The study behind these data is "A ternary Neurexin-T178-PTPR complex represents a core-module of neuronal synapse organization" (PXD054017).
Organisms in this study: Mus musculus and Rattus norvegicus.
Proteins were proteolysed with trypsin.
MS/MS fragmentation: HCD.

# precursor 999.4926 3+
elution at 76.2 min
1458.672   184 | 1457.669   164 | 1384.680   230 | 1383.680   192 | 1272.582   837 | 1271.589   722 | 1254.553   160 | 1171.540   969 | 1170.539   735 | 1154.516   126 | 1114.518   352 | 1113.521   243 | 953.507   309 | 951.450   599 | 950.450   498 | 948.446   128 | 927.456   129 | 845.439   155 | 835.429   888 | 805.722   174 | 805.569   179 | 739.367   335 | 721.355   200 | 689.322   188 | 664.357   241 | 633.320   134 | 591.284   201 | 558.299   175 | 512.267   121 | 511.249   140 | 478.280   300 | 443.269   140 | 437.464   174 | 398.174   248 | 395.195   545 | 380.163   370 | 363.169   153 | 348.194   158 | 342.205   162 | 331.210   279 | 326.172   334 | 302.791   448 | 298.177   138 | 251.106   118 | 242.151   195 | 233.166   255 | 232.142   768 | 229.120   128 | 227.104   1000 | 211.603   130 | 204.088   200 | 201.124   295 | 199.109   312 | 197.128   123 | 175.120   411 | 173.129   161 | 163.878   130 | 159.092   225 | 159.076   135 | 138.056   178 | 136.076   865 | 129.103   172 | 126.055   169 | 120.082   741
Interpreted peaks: 120.082 [imm. F]; 136.076 [imm. Y]; 159.076 [TG internal]; 159.092 [imm. W]; 173.129 [VT-CO internal]; 175.120 [y(1)]; 199.109 [PE-CO internal]; 201.124 [VT internal]; 227.104 [PE internal]; 229.120 [LD internal]; 232.142 [y(2)]; 242.151 [IQ internal]; 251.106 [b(2)]; 326.172 [PEV internal]; 331.210 [y(3)]; 342.205 [ILD internal]; 348.194 [SFI internal]; 363.169 [QYA internal]; 380.163 [b(3)-H2O]; 398.174 [b(3)]; 478.280 [y(4)]; 511.249 [b(4)]; 664.357 [y(5)]; 721.355 [b(6)-H2O]; 739.367 [b(6)]; 835.429 [y(7)]; 927.456 [y(17)(2+)]; 950.450 [y(8)]; 951.450 [y(8) isotope]; 1113.521 [y(9)]; 1170.539 [y(10)]; 1171.540 [y(10) isotope]; 1254.553 [y(11)-NH3]; 1271.589 [y(11)]; 1272.582 [y(11) isotope]; 1457.669 [y(13)]; 1458.672 [y(13) isotope]
Peptide: YSFILDIQYAPEVSVTGYDGNWFVGR (0.99)
Modifications: none
Formula: C141H198N32O41
Matched intensity: 72%
Bond coverage: 16 of 25
Measured neutral mass: 2995.456 Da
Residues the ladder does not order: Y1-S2, L5-D6, I7-Y9, A10-V13, S14-V15, G20-N21